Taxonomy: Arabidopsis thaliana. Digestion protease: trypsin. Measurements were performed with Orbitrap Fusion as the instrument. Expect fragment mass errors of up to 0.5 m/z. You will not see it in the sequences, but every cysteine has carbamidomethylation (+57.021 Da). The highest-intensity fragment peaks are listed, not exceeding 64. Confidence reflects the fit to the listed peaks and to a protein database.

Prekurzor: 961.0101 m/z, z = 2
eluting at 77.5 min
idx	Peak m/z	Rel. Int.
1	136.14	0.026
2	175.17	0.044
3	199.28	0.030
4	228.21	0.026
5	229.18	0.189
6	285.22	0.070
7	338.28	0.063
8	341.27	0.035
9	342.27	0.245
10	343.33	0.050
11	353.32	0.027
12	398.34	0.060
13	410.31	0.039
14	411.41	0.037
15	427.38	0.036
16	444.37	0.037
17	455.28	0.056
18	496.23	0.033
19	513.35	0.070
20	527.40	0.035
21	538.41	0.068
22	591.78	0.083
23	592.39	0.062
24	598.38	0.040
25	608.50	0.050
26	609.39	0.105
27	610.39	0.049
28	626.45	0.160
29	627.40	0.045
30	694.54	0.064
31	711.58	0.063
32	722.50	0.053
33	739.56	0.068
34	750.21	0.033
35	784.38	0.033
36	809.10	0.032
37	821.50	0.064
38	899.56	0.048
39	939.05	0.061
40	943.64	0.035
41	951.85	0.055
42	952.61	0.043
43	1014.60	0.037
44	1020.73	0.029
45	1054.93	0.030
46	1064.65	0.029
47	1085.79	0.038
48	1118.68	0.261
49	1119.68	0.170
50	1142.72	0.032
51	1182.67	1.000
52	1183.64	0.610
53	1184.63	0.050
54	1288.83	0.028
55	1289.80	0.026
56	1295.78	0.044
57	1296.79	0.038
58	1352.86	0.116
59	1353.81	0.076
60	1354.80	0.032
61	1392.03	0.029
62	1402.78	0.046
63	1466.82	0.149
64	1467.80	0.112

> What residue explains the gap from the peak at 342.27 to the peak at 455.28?
It works out to 113.01, which fits leucine or isoleucine (L/I) (residue mass 113.08).

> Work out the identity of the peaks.
175.17: y1 +R, 338.28: y2 +Y, 538.41: y4 +TV, 899.56: y7 +M(+15.99)TI, 1014.60: y8 +D, 1182.67: y10 +PA, 591.78: y10²⁺, 1295.78: y11 +L, 1352.86: y12 +G, 1466.82: y13 +N, 229.18: b2 +VE, 342.27: b3 +L, 455.28: b4 +I, 626.45: b6 +NG, 739.56: b7 +L, 608.50: b6-H2O, 609.39: b6-NH3, 722.50: b7-NH3, 427.38: a4, 598.38: a6, 711.58: a7, 136.14: immonium Y, 610.39: b6-NH3 isotope, 627.40: b6 isotope, 1183.64: y10 isotope, 1296.79: y11 isotope, 1353.81: y12 isotope

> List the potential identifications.
VELINGLPADM(+15.99)TITVYR [confident]

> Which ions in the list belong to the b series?
b2, b3, b4, b6 and b7.

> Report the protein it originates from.
Threonine--tRNA ligase, mitochondrial 1 (THRRS, O04630), residues 231 to 247; it is shared, with other genes numbering 3.